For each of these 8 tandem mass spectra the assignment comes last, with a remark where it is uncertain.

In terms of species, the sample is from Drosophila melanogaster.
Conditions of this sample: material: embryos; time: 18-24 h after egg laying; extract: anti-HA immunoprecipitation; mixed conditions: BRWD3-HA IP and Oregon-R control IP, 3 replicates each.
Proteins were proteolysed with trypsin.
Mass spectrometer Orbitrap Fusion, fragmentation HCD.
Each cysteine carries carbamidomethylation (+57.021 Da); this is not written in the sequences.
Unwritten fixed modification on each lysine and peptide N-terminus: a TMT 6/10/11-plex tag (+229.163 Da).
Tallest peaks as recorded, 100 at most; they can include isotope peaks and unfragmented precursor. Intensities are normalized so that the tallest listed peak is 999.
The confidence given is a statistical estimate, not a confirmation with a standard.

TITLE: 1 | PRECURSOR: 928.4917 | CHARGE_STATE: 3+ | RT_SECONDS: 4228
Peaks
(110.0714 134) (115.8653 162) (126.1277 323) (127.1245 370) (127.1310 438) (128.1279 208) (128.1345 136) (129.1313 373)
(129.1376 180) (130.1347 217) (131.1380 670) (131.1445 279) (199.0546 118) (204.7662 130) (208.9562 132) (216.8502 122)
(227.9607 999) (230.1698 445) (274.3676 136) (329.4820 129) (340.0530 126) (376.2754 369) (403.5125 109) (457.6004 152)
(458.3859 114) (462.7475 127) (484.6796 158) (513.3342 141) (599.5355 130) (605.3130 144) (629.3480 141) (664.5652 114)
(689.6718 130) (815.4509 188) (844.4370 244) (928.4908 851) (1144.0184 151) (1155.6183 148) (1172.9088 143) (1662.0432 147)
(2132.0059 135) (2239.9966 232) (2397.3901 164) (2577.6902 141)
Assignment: NGIDNTPLTPYLDEEQLQHK 90%
Mods: only the fixed ones
Elemental formula: C117[13C]8H197N29[15N]2O40
Intensity explained: 56%
Precursor neutral mass: 2782.453 Da
Assignments:
110.0714 imm. H
126.1277 reporter ion
127.1245 reporter ion
127.1310 reporter ion
128.1279 reporter ion
128.1345 reporter ion
129.1313 reporter ion
129.1376 reporter ion
130.1347 reporter ion
131.1380 reporter ion
131.1445 reporter ion
230.1698 whole tag
376.2754 y1
513.3342 y2
629.3480 b4
844.4370 b6
928.4908 p+++
1155.6183 b9

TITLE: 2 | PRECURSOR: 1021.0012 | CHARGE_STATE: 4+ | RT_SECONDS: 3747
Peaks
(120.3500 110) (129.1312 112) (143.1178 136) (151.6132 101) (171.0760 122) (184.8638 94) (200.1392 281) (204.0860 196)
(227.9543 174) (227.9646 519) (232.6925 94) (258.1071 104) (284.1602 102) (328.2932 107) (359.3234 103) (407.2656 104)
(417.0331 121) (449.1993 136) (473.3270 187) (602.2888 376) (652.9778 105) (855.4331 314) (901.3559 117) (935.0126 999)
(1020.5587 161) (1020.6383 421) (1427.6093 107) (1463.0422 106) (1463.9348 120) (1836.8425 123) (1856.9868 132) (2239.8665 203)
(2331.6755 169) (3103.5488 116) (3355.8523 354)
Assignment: unknown
Precursor neutral mass: 4079.976 Da

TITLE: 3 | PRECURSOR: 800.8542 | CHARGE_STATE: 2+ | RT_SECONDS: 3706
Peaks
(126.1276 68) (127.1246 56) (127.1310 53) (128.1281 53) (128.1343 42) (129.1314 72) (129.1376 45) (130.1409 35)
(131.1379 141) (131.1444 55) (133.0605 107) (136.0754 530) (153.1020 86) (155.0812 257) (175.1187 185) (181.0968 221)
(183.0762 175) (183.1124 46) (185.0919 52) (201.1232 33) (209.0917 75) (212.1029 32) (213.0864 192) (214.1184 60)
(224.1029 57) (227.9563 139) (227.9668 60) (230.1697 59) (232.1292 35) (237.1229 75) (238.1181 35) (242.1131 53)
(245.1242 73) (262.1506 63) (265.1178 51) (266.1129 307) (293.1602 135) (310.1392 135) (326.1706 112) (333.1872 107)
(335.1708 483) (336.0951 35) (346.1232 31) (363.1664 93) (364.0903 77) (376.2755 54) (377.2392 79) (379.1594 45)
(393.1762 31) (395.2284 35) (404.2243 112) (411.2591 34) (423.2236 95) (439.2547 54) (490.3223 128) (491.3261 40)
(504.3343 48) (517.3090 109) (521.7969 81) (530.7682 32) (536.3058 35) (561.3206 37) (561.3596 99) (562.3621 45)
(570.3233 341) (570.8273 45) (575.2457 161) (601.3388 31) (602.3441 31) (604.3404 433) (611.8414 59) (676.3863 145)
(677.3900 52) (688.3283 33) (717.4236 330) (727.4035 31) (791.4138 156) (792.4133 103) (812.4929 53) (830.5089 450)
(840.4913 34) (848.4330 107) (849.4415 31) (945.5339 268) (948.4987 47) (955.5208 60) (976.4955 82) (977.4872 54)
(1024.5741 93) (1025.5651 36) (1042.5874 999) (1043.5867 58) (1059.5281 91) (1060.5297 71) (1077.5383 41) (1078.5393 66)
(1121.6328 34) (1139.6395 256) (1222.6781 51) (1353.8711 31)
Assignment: unknown
Precursor neutral mass: 1599.694 Da

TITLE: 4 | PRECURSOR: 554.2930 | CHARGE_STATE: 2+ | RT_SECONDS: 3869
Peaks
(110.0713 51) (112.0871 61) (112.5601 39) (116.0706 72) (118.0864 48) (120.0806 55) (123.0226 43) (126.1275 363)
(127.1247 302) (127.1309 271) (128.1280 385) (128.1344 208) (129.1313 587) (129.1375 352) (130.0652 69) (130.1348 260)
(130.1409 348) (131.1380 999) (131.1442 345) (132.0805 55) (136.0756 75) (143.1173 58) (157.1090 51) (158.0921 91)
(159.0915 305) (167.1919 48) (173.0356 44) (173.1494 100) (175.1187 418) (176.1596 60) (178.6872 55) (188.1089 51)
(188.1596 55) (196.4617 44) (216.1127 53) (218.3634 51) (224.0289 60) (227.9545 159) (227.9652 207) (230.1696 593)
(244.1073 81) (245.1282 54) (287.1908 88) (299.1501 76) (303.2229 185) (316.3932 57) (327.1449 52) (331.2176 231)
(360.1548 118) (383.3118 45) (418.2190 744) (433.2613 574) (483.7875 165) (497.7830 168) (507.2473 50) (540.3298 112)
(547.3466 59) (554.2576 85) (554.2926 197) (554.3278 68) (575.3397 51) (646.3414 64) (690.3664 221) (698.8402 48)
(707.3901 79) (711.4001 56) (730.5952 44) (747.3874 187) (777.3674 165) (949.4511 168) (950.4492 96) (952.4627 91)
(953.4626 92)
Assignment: TPFDGWR 35%
Precursor neutral mass: 1106.571 Da
Assignments:
112.0871 imm. R-NH3
120.0806 imm. F
126.1275 reporter ion
127.1247 reporter ion
127.1309 reporter ion
128.1280 reporter ion
128.1344 reporter ion
129.1313 reporter ion
129.1375 reporter ion
130.1348 reporter ion
130.1409 reporter ion
131.1380 reporter ion
131.1442 reporter ion
157.1090 y1-H2O
158.0921 y1-NH3
159.0915 imm. W
175.1187 y1
230.1696 whole tag
303.2229 a1
331.2176 b1
360.1548 PFD internal
418.2190 y3
547.3466 a3
554.2926 p++
575.3397 b3
690.3664 b4
747.3874 b5
777.3674 y6

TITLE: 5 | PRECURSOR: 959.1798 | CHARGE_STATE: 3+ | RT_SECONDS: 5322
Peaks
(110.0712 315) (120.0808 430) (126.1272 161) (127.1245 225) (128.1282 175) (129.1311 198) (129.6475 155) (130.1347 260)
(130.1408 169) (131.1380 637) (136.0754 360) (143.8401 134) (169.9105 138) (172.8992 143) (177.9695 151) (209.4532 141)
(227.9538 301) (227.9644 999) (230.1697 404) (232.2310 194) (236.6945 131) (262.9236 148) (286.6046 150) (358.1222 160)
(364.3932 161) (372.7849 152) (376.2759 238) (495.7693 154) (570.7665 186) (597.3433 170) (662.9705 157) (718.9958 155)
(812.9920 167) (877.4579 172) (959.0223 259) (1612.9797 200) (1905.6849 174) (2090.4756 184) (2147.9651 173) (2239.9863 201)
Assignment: unassigned
Precursor neutral mass: 2874.518 Da

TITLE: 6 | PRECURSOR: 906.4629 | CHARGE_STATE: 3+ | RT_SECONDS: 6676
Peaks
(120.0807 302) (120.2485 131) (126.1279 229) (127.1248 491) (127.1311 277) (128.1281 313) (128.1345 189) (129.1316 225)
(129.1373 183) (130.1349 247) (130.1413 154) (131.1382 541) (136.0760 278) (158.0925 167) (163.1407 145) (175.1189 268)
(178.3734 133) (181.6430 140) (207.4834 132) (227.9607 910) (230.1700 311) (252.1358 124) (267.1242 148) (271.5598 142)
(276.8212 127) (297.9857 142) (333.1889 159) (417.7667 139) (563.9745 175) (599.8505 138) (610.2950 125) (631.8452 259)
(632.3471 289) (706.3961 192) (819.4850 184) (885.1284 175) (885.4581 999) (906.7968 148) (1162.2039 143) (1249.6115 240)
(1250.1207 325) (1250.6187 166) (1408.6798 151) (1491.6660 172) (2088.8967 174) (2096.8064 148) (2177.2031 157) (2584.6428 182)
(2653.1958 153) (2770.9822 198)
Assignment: no confident match
Precursor neutral mass: 2716.367 Da

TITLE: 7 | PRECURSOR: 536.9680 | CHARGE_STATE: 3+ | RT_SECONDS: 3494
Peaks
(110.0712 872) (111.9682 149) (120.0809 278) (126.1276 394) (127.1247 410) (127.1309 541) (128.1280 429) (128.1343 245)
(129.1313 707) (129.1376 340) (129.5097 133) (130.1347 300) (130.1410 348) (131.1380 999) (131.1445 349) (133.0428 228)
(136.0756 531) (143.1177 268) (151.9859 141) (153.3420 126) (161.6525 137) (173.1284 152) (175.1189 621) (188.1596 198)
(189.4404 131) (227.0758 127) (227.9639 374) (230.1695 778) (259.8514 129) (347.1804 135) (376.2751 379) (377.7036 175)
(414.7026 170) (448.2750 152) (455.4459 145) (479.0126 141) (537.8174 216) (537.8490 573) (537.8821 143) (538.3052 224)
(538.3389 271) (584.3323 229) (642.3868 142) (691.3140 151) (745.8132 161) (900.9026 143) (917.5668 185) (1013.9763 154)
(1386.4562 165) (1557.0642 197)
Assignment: unknown
Precursor neutral mass: 1607.882 Da

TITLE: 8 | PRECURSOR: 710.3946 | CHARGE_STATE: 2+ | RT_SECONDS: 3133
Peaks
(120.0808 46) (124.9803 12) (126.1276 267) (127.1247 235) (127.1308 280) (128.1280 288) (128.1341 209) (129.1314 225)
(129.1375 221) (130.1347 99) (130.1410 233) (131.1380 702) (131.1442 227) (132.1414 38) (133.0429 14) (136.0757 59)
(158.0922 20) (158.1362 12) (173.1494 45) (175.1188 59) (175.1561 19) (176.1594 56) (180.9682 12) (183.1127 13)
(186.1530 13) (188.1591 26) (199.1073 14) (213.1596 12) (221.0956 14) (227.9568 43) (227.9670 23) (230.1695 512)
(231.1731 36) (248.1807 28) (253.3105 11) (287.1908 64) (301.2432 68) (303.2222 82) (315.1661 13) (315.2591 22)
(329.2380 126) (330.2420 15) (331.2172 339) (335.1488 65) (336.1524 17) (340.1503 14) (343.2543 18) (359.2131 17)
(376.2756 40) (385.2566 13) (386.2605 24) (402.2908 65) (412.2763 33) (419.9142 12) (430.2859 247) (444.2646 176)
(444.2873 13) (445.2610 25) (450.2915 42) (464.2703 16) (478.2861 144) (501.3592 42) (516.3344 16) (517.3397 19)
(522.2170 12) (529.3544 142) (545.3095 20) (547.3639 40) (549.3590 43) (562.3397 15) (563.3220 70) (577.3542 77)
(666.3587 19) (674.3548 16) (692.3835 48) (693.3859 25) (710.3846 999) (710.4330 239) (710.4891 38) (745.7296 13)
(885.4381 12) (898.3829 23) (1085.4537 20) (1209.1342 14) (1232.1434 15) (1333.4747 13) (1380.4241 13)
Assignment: unassigned
Precursor neutral mass: 1418.775 Da